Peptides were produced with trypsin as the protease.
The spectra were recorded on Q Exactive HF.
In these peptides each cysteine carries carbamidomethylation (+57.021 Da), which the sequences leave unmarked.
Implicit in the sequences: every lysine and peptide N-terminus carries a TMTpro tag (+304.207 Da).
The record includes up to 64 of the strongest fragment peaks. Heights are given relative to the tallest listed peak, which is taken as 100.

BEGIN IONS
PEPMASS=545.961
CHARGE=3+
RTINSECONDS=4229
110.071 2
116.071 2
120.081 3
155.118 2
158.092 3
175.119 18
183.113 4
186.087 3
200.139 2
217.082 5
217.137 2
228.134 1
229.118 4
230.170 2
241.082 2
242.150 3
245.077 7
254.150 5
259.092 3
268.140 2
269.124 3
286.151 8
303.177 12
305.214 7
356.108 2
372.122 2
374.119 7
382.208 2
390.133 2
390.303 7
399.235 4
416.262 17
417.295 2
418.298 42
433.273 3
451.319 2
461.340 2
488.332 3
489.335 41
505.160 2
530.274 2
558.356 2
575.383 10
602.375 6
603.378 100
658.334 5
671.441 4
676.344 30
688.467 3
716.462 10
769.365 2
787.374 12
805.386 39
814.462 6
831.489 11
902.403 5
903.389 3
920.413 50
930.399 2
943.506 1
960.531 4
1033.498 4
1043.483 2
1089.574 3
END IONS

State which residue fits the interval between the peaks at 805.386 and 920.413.
Gap of 115.027 observed, consistent with residue mass 115.027 for aspartate (D).

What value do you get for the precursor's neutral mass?
Evaluating 3 × (m/z − 1.00728) gives 1634.861 Da.

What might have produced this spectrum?
LANIDEEMLQR
P(correct): 99%

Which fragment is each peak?
175.12 (y1+), 303.18 (y2+), 416.26 (y3+), 676.34 (y5+), 805.39 (y6+), 920.41 (y7+), 1033.50 (y8+), 418.30 (b1+), 489.34 (b2+), 603.38 (b3+), 716.46 (b4+), 831.49 (b5+), 960.53 (b6+), 1089.57 (b7+), 158.09 (y1-NH3+), 286.15 (y2-NH3+), 399.24 (y3-NH3+), 530.27 (y4-NH3+), 658.33 (y5-H2O+), 787.37 (y6-H2O+), 902.40 (y7-H2O+), 903.39 (y7-NH3+), 814.46 (b5-NH3+), 943.51 (b6-NH3+), 390.30 (a1+), 461.34 (a2+), 575.38 (a3+), 688.47 (a4+), 186.09 (internal AN), 200.14 (internal NI-CO), 217.08 (internal DE-CO), 228.13 (internal NI), 229.12 (internal ID), 241.08 (internal EE-H2O), 242.15 (internal LQ), 245.08 (internal DE), 259.09 (internal EE), 356.11 (internal DEE-H2O), 372.12 (internal EEM-H2O), 374.12 (internal DEE), 390.13 (internal EEM), 505.16 (internal DEEM), 305.21 (tag ion)

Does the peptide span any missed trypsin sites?
None present.

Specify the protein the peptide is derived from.
Arginine--tRNA ligase, cytoplasmic (Rars1, P40329), residues 547 to 557.

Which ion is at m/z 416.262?
That's y3+ at m/z 416.262, in other words the last 3 residues (LQR), charge 1+.